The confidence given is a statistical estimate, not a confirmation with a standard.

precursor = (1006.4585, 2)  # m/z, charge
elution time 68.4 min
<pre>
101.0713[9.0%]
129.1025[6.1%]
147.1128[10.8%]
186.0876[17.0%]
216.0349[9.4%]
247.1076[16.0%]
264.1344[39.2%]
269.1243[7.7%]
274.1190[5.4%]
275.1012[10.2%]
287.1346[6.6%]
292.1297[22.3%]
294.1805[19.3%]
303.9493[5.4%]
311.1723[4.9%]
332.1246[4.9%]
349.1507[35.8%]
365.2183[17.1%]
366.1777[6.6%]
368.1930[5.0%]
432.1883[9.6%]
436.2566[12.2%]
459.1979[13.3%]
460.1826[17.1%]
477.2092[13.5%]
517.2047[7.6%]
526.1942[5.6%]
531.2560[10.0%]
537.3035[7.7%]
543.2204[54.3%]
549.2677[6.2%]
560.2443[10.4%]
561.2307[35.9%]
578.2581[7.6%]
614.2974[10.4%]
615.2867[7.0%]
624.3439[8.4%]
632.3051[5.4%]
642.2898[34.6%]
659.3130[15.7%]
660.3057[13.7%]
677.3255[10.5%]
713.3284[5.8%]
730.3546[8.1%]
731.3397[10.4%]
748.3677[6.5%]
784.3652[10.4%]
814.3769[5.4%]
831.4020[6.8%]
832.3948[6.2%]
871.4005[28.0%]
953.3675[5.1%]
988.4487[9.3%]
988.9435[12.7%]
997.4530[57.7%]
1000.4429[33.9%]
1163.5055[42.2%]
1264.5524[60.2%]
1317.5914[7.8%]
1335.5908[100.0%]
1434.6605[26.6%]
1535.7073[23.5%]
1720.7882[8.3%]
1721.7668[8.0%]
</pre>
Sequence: QYGQTVATYESC(cam)STAAFK
Assignment confidence: confident, 99%
Modified residues: carbamidomethylation on C12; Molecular formula: C87H130N22O31S; Theoretical neutral mass: 2010.8993 Da; Mass error: +1.6 ppm; Backbone bonds with an ion: 15 of 17; Source protein: Carnitine O-palmitoyltransferase 2, mitochondrial (Cpt2, P52825); Location: 478-495; Species: Mus musculus
Labelled peaks: 147.1128 = y1 | 294.1805 = y2 | 365.2183 = y3 | 436.2566 = y4 | 537.3035 = y5 | 784.3652 = y7 | 871.4005 = y8 | 1000.4429 = y9 | 1163.5055 = y10 | 1264.5524 = y11 | 1335.5908 = y12 | 1434.6605 = y13 | 1535.7073 = y14 | 1720.7882 = y16 | 292.1297 = b2 | 349.1507 = b3 | 477.2092 = b4 | 578.2581 = b5 | 677.3255 = b6 | 748.3677 = b7 | 129.1025 = y1-18 | 1317.5914 = y12-18 | 274.1190 = b2-18 | 275.1012 = b2-17 | 332.1246 = b3-17 | 459.1979 = b4-18 | 460.1826 = b4-17 | 560.2443 = b5-18 | 561.2307 = b5-17 | 659.3130 = b6-18 | 660.3057 = b6-17 | 730.3546 = b7-18 | 731.3397 = b7-17 | 831.4020 = b8-18 | 101.0713 = a1 | 264.1344 = a2 | 997.4530 = precursor-18^2 | 186.0876 = int. GQ | 269.1243 = int. GQT-18 | 287.1346 = int. GQT

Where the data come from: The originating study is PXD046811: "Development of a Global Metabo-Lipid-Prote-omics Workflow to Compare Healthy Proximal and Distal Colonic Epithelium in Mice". Sample organism: Mus musculus. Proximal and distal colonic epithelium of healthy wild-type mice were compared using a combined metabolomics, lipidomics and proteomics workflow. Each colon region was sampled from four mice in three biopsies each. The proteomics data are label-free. Conditions of this sample: genotype: wild type; health: healthy. Enzymatic digestion was performed using trypsin. Precursors were fragmented using HCD; instrument: Q Exactive HF-X.